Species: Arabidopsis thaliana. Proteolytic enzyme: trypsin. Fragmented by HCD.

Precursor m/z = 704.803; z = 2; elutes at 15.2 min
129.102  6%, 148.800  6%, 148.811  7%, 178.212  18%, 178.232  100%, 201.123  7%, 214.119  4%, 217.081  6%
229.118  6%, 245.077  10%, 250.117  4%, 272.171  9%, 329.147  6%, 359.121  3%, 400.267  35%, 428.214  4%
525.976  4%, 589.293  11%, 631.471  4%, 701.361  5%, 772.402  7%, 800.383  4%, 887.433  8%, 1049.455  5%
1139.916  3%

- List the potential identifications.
  DENYDAADDPRK (99%)

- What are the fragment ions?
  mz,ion
129.102,y1-H2O
217.081,a2
245.077,b2
359.121,b3
400.267,y3
701.361,y6
772.402,y7
887.433,y8

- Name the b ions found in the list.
  b2 and b3.

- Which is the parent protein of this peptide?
  Cell division cycle 5-like protein (CDC5, P92948), residues 110 to 121 (other genes whose proteins hold it: 1).

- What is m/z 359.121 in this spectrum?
  The signal at m/z 359.121 is annotated b3: the first 3 residues (DEN), charge 1+.

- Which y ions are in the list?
  y3, y6, y7 and y8.